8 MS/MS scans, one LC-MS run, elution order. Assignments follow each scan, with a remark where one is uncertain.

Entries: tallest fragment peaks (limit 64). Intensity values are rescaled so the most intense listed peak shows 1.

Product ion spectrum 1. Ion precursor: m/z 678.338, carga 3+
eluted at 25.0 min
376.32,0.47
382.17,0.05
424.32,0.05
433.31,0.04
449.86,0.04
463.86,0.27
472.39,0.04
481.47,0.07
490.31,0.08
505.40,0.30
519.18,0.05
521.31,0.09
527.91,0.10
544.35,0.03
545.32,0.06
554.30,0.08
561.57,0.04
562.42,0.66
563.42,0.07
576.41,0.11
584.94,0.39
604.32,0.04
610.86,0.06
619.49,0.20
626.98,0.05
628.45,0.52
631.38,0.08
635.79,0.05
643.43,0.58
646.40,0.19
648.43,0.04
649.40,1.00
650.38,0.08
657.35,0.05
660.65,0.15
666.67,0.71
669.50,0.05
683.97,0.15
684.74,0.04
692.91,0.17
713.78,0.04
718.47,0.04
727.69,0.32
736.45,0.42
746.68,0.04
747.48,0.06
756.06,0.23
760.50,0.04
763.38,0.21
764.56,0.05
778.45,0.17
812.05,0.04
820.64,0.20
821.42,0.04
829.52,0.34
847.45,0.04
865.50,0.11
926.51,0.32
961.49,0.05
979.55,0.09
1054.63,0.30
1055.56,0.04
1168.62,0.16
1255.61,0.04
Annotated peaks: 376.32: y1 +K(tmt) | 505.40: y2 +E | 562.42: y3 +G | 778.45: y5 +ES | 865.50: y6 +S | 433.31: y6(2+) | 979.55: y7 +N | 490.31: y7(2+) | 554.30: y8(2+) +Q | 635.79: y9(2+) +Y | 521.31: b2 +(tmt)-YQ | 763.38: b4 +QN | 926.51: b5 +Y | 463.86: b5(2+) | 1054.63: b6 +Q | 527.91: b6(2+) | 1168.62: b7 +N | 584.94: b7(2+) | 1255.61: b8 +S | 628.45: b8(2+) | 736.45: b10(2+) +ES | 829.52: b12(2+) +GE | 544.35: y3-H2O | 760.50: y5-H2O | 847.45: y6-H2O | 424.32: y6-H2O(2+) | 961.49: y7-H2O | 626.98: y9-H2O(2+) | 812.05: y12-H2O(2+) | 619.49: b8-H2O(2+) | 756.06: b11-H2O(2+) | 631.38: b3-H2O or y4-H2O | 649.40: y4 or b3 | 683.97: b9-H2O(2+) or y10-H2O(2+) | 692.91: y10(2+) or b9(2+) | 820.64: b12-H2O(2+) or y12(2+) | 563.42: y3+i | 764.56: b4+i | 1055.56: b6+i
Candidates, best first:
1. (tmt)-YQQNYQNSESGEK(tmt) (99%)
Chemical formula: C81[13C]8H135N21[15N]2O31 | Monoisotopic mass: 2031.9903 Da

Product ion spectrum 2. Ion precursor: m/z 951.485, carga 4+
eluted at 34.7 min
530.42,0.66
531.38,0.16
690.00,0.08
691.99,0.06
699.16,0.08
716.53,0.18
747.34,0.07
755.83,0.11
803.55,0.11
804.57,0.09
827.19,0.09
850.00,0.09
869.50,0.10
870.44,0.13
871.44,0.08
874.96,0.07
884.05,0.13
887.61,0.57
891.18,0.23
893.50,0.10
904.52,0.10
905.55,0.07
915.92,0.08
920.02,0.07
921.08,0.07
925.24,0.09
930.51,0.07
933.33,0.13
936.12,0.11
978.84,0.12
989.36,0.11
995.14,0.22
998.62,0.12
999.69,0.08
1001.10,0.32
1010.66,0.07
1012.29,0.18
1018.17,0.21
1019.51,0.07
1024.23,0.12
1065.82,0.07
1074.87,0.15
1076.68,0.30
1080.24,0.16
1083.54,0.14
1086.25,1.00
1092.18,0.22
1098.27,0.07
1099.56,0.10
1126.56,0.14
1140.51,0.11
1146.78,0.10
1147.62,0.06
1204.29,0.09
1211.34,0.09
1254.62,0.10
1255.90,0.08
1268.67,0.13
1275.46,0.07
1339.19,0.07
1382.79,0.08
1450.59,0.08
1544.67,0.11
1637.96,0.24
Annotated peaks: 1268.67: y9 | 699.16: y10(2+) +Q | 827.19: y12(2+) +QQ | 891.18: y13(2+) +Q | 1019.51: y15(2+) +QQ | 1083.54: y16(2+) +Q | 1211.34: y18(2+) +QQ | 1275.46: y19(2+) +Q | 1339.19: y20(2+) +Q | 893.50: y20(3+) | 936.12: y21(3+) +Q | 978.84: y22(3+) +Q | 870.44: b5 | 998.62: b6 +Q | 1126.56: b7 +Q | 1254.62: b8 +Q | 1382.79: b9 +Q | 691.99: b9(2+) | 1012.29: b14(2+) | 1140.51: b16(2+) +QQ | 1204.29: b17(2+) +Q | 871.44: b5+i | 999.69: b6+i
Candidates, best first:
1. (tmt)-QQQQQQQQQQQQQQQQQQHVTSWPGK(tmt)Q (90%)
Chemical formula: C153[13C]8H254N52[15N]2O53 | Monoisotopic mass: 3801.9049 Da

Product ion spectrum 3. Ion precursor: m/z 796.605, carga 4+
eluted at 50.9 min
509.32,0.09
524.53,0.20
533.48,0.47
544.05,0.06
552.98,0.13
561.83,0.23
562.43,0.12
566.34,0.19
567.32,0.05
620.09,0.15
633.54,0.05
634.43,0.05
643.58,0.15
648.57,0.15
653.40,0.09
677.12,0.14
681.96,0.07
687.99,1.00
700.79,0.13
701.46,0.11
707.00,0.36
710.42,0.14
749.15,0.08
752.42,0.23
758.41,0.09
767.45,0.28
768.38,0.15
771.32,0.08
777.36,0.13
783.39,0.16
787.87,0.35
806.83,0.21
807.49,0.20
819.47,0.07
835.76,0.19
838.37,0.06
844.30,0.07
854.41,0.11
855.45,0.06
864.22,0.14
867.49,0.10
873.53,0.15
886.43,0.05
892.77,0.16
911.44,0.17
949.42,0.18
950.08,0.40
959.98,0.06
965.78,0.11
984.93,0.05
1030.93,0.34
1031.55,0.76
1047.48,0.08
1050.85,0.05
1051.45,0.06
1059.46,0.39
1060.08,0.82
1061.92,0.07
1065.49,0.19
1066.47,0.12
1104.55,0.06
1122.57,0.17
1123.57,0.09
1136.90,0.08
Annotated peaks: 509.32: y5 | 566.34: y6 +G | 653.40: y7 +S | 710.42: y8 +G | 767.45: y9 +G | 854.41: y10 +S | 911.44: y11 +G | 1065.49: y13 +PG | 533.48: y13(2+) | 1122.57: y14 +G | 561.83: y14(2+) | 643.58: y15(2+) +Y | 867.49: y20(2+) | 620.09: b10(2+) | 648.57: b11(2+) +G | 677.12: b12(2+) +G | 864.22: b16(2+) | 949.42: b18(2+) +GN | 1030.93: b19(2+) +Y | 1059.46: b20(2+) +G | 1047.48: y13-H2O | 1104.55: y14-H2O | 819.47: b7-H2O | 567.32: y6+i | 768.38: y9+i | 855.45: y10+i | 1066.47: y13+i | 1123.57: y14+i
Candidates, best first:
1. (tmt)-SGN(deam)FGGSRNMGGPYGGGNYGPGGSGGSGGYGGR picked at isotope +1 (55%)
2. (tmt)-SGNFGGSRN(deam)MGGPYGGGNYGPGGSGGSGGYGGR picked at isotope +1 (35%)

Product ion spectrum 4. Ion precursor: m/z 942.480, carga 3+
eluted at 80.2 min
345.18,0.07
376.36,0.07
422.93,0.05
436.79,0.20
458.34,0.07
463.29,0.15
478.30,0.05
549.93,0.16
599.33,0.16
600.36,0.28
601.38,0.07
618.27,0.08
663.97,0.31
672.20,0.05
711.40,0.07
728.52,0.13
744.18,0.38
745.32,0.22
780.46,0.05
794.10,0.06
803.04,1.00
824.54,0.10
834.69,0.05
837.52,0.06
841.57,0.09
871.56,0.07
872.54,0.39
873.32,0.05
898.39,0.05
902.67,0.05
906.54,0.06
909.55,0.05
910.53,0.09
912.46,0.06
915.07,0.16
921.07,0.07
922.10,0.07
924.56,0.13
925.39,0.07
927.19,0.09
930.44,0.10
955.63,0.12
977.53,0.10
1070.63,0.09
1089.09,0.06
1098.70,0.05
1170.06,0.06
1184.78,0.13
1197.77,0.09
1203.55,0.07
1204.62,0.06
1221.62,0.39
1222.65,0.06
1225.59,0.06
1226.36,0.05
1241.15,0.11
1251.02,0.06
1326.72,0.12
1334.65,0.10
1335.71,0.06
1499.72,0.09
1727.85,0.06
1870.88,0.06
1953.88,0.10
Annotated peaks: 376.36: y1 +K(tmt) | 463.29: y2 +S | 600.36: y3 +H | 728.52: y4 +Q | 841.57: y5 +L | 955.63: y6 +N | 478.30: y6(2+) | 1070.63: y7 +D | 1221.62: y8 +C(triox) | 1499.72: y10 +YD | 1727.85: y12 +VE | 1953.88: y14 +PE | 977.53: y14(2+) | 1184.78: y16(2+) +GK(tmt) | 1241.15: y17(2+) +I | 345.18: b1 +(tmt)-D | 458.34: b2 +I | 872.54: b4 +GK(tmt) | 436.79: b4(2+) | 1098.70: b6 +PE | 549.93: b6(2+) | 1197.77: b7 +V | 599.33: b7(2+) | 1326.72: b8 +E | 663.97: b8(2+) | 803.04: b10(2+) +YD | 1870.88: b12 +C(triox)D | 1225.59: b17(2+) | 711.40: y4-NH3 | 824.54: y5-NH3 | 1203.55: y8-H2O | 794.10: b10-H2O(2+) | 927.19: b12-H2O(2+) | 601.38: y3+i | 1222.65: y8+i
Candidates, best first:
1. (tmt)-DIGK(tmt)PEVEYDC(triox)DNLQHSK(tmt) (90%)
Chemical formula: C112[13C]12H196N27[15N]3O42S | Monoisotopic mass: 2824.4158 Da

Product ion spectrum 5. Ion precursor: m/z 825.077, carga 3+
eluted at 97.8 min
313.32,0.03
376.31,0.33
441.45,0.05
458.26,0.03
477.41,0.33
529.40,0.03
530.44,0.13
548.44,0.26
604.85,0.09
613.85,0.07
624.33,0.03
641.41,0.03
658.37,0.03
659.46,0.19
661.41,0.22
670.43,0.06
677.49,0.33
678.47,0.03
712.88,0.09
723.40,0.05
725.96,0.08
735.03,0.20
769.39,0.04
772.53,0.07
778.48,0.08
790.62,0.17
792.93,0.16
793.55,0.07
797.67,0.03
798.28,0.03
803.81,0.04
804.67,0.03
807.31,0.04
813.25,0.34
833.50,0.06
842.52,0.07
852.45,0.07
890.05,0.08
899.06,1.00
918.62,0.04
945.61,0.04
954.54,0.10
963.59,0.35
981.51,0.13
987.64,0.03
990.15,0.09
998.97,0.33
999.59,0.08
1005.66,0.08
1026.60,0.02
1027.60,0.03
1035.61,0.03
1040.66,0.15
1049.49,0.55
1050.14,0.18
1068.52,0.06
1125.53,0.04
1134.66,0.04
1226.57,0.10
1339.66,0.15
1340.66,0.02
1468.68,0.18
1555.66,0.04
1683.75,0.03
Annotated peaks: 376.31: y1 +K(tmt) | 477.41: y2 +T | 548.44: y3 +A | 677.49: y4 +E | 790.62: y5 +L | 918.62: y6 +Q | 1005.66: y7 +S | 1134.66: y8 +E | 624.33: b3 +(tmt)-SC(cam)M(ox) | 723.40: b4 +V | 852.45: b5 +E | 981.51: b6 +E | 1068.52: b7 +S | 1125.53: b8 +G | 1226.57: b9 +T | 613.85: b9(2+) | 1339.66: b10 +L | 670.43: b10(2+) | 1468.68: b11 +E | 735.03: b11(2+) | 1555.66: b12 +S | 778.48: b12(2+) | 1683.75: b13 +Q | 842.52: b13(2+) | 899.06: b14(2+) +L | 963.59: b15(2+) +E | 1049.49: b17(2+) +AT | 530.44: y3-H2O | 659.46: y4-H2O | 772.53: y5-H2O | 987.64: y7-H2O | 604.85: b9-H2O(2+) | 661.41: b10-H2O(2+) | 725.96: b11-H2O(2+) | 769.39: b12-H2O(2+) | 833.50: b13-H2O(2+) | 890.05: b14-H2O(2+) | 954.54: b15-H2O(2+) | 1040.66: b17-H2O(2+) | 990.15: b16-H2O(2+) or y16-H2O(2+) | 998.97: b16(2+) or y16(2+) | 678.47: y4+i | 1340.66: b10+i
Candidates, best first:
1. (tmt)-SC(cam)M(ox)VEESGTLESQLEATK(tmt) (99%)
Chemical formula: C96[13C]8H175N23[15N]2O39S2 | Monoisotopic mass: 2472.2130 Da

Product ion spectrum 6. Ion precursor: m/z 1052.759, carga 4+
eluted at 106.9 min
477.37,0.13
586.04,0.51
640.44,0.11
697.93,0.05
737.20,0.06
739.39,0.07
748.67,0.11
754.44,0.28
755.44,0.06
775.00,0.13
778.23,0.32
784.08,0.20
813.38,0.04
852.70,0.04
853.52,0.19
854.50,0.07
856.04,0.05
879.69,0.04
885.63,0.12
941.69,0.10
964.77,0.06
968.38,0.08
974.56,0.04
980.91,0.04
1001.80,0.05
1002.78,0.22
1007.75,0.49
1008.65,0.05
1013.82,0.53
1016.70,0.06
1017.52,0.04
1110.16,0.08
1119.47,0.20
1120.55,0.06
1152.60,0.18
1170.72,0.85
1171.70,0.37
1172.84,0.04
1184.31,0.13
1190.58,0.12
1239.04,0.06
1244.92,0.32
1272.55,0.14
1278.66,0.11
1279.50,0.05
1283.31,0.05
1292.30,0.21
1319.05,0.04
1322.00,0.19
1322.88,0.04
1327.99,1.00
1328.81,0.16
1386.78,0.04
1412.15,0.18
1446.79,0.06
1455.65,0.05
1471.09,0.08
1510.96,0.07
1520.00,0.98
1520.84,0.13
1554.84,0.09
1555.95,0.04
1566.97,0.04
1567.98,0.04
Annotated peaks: 477.37: y2 +TK(tmt) | 640.44: y3 +Y | 754.44: y4 +N | 853.52: y5 +V | 1016.70: y6 +Y | 1170.72: y8 +PG | 586.04: y8(2+) | 1386.78: y10 +SE | 1554.84: y12 +PA | 778.23: y12(2+) | 1322.00: y22(2+) | 697.93: b11(2+) | 748.67: b12(2+) +T | 1566.97: b13 +A | 784.08: b13(2+) | 1184.31: b20(2+) | 1292.30: b22(2+) +SE | 1327.99: b23(2+) +A | 885.63: b23(3+) | 1412.15: b25(2+) +PA | 941.69: b25(3+) | 1520.00: b27(2+) +SE | 1013.82: b27(3+) | 1119.47: b30(3+) +PGY | 1244.92: b33(3+) +VNY | 1002.78: b17-H3PO4(2+) | 1283.31: b22-H2O(2+) | 1471.09: b27-H3PO4(2+) | 968.38: b16(2+) or y26-H3PO4(3+) | 1152.60: y8-H2O or b31(3+) | 1190.58: b9-H2O or b32(3+) | 1278.66: b23-H3PO4(2+) or b34(3+) | 755.44: y4+i | 854.50: y5+i | 1017.52: y6+i | 1171.70: y8+i | 1555.95: y12+i | 1567.98: b13+i
Candidates, best first:
1. (tmt)-AHSEPLALC(cam)GETAPRDS(ph)PPASEAPASEPGYVNYTK(tmt) (65%)
2. (tmt)-AHS(ph)EPLALC(cam)GETAPRDSPPASEAPASEPGYVNYTK(tmt) (10%)
3. (tmt)-AHSEPLALC(cam)GETAPRDSPPAS(ph)EAPASEPGYVNYTK(tmt) (5%)
Localization is not certain.

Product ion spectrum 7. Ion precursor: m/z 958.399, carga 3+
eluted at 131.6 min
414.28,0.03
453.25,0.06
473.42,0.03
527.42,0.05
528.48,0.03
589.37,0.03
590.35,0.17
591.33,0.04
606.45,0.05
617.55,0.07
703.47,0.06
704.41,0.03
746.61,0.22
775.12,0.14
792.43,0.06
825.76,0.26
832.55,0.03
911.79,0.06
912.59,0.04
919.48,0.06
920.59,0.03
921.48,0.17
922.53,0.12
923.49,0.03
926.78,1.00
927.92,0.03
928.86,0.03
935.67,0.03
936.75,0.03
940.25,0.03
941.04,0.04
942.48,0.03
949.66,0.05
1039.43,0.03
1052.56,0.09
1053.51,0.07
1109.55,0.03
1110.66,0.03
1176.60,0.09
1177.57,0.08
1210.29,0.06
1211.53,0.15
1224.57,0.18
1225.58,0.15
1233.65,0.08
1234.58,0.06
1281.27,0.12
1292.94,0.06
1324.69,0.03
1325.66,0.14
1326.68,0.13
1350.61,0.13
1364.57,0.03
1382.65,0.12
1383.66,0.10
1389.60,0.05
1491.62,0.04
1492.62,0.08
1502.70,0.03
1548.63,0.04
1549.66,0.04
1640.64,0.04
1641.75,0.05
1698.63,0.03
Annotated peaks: none made
Candidates, best first: unassigned

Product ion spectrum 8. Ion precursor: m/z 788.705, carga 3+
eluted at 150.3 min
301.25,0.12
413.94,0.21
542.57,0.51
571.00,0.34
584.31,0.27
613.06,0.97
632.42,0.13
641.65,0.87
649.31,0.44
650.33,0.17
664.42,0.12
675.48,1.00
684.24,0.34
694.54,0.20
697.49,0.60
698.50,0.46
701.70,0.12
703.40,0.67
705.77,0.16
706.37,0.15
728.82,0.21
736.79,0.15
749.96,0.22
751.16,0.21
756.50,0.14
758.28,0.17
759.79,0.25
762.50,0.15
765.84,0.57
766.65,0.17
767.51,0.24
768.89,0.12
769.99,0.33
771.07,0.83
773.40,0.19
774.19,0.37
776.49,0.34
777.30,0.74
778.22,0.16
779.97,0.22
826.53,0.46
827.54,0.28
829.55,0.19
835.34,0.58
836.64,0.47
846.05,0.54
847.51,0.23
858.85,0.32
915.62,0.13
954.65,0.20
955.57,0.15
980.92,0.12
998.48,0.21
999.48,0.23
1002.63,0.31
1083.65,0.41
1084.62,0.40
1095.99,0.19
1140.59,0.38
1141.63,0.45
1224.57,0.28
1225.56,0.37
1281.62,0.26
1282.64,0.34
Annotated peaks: 649.31: y5 | 835.34: y6 +W | 998.48: y7 +Y | 1224.57: y9 +PE | 613.06: y9(2+) | 1281.62: y10 +G | 641.65: y10(2+) | 705.77: y11(2+) +E | 769.99: y12(2+) +Q | 301.25: b1 +(tmt)-A | 584.31: b3 +PW | 697.49: b4 +I | 826.53: b5 +E | 413.94: b5(2+) | 954.65: b6 +Q | 1083.65: b7 +E | 1140.59: b8 +G | 571.00: b8(2+) | 684.24: b10(2+) +PE | 765.84: b11(2+) +Y | 858.85: b12(2+) +W | 980.92: b14(2+) +DQ(deam) | 1095.99: b16(2+) +ET | 756.50: b11-H2O(2+) | 650.33: y5+i | 827.54: b5+i | 955.57: b6+i
Candidates, best first:
1. (tmt)-APWIEQEGPEYWDQ(deam)ETR (95%)
Chemical formula: C104[13C]4H151N24[15N]O35 | Monoisotopic mass: 2363.0909 Da

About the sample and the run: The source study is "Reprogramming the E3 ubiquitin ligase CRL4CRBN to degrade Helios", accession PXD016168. Derived from Homo sapiens. Sample details: run type: fraction series; strain: Jurkat; material: cells; health: T-cell acute lymphoblastic leukemia cell line; time: 4 hours; tmt channels: vehicle (DMSO) x3, ALV1 1 µM, ALV2 1 µM; fraction: 24. The protease used was trypsin. Measured on Orbitrap Fusion Lumos (CID). The fragment scans are low resolution (about ±0.5 m/z).